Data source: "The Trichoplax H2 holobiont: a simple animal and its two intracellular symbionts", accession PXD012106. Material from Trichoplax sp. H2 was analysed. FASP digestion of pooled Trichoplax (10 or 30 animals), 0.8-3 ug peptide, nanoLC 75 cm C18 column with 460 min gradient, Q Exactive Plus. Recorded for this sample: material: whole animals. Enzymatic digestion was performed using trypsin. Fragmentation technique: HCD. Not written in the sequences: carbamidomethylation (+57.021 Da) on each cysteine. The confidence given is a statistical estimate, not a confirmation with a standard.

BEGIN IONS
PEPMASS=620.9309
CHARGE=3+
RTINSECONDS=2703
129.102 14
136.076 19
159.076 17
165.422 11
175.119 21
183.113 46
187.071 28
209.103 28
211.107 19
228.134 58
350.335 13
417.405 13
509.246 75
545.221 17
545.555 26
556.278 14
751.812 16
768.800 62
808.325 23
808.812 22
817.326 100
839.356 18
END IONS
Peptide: INPSNEDHDTNDGYNR (90%)
PTMs: none
Chemical formula: C74H109N25O32
Calculated monoisotopic mass: 1859.7670 Da
Explained intensity: 70%
Bonds covered: 5 of 15
Protein match: SH3 domain-containing protein (TRIADDRAFT_50721, B3S5Q2)
Protein positions: 350-365
Order not fixed by the main ion series: I1-N2, S4-D9, T10-D12, G13-N15
Marked peaks: y14 2+ = 817.326 | y4 = 509.246 | y13 2+ = 768.800 | b2 = 228.134 | y14 3+ isotope = 545.555 | y14-H2O 2+ = 808.325 | y14-NH3 2+ = 808.812 | y1 = 175.119 | b2-NH3 = 211.107 | imm(Y) = 136.076 | y7 = 839.356 | y14 3+ = 545.221